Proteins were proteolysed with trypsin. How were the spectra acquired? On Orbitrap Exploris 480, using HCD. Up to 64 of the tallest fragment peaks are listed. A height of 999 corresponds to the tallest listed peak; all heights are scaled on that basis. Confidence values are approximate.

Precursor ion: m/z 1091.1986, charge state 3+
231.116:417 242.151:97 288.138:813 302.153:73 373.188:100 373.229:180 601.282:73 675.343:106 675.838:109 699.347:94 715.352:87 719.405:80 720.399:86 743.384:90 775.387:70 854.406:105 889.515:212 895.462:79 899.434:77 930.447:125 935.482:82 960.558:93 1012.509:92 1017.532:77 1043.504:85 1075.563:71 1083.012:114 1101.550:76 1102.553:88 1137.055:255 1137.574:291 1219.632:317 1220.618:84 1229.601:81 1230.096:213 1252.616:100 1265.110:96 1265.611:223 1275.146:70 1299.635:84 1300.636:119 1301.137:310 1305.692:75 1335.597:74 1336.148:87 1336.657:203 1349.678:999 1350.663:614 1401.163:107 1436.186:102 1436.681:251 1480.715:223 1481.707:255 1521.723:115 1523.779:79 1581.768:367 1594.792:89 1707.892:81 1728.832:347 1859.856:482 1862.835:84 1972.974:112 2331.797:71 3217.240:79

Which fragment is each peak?
895.46 is y7, 1137.57 is y9 +EL, 1252.62 is y10 +D, 1349.68 is y11 +P, 675.34 is y11^2, 1480.72 is y12 +M, 1581.77 is y13 +T, 1728.83 is y14 +F, 1859.86 is y15 +M, 930.45 is y15^2, 1972.97 is y16 +I, 1043.50 is y17^2 +L, 1229.60 is y20^2 +WAD, 1265.11 is y21^2 +A, 1300.64 is y22^2 +A, 1336.15 is y23^2 +A, 1436.19 is y25^2 +AE, 231.12 is b2 +VM, 288.14 is b3 +G, 743.38 is b8, 1299.64 is b13, 242.15 is internal-LQ, 302.15 is internal-MGI, 373.19 is internal-MGIA, 1230.10 is y20^2+i, 1265.61 is y21^2+i, 1301.14 is y22^2+i, 1336.66 is y23^2+i, 1436.68 is y25^2+i, 1481.71 is y12+i

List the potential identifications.
VMGIAEAAAWADLIMFTMPDELQAETYRK
Estimated probability: 99%